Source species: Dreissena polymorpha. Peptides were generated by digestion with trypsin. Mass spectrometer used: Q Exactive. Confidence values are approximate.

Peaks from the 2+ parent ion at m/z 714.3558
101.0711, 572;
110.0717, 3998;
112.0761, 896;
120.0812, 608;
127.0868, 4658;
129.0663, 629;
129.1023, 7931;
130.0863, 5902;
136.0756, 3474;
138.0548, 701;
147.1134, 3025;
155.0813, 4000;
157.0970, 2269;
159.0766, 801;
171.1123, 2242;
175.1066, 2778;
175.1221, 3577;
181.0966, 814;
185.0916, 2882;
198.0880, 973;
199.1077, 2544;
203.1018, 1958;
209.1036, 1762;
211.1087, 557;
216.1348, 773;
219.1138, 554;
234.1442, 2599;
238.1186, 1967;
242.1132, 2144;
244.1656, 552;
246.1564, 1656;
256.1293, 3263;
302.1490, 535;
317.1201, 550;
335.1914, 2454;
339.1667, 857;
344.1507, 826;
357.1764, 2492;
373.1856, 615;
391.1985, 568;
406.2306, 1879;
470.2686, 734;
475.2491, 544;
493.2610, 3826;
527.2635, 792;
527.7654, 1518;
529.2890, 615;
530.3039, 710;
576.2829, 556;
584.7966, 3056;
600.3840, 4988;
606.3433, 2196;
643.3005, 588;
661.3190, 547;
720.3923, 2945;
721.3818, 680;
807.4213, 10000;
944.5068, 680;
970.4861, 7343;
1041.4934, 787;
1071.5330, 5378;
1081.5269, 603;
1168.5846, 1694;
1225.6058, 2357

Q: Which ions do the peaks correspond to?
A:
147.11	y1 +K
234.14	y2 +S
335.19	y3 +T
406.23	y4 +A
493.26	y5 +S
606.34	y6 +L
720.39	y7 +N
807.42	y8 +S
970.49	y9 +Y
1071.53	y10 +T
1168.58	y11 +P
584.80	y11++
1225.61	y12 +G
203.10	b2 +TT
357.18	b4 +GP
129.10	y1-H2O
130.09	y1-NH3
216.13	y2-H2O
475.25	y5-H2O
527.26	y10-H2O++
576.28	y11-NH3++
185.09	b2-H2O
242.11	b3-H2O
339.17	b4-H2O
175.11	a2
127.09	internal-GP-CO
155.08	internal-GP
159.08	internal-TG
171.11	internal-PT-CO
181.10	internal-PT-H2O
199.11	internal-PT
238.12	internal-TGP-H2O
256.13	internal-TGP
136.08	Y immonium

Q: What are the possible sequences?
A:
1. TTGPTYSNLSATSK (99%)

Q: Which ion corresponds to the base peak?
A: Ion y8 is the peak at m/z 807.4213: the last 8 residues (SNLSATSK), charge 1+.

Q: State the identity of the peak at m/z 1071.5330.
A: The peak at m/z 1071.5330 comes from y10, that is, the last 10 residues (TYSNLSATSK), charge 1+.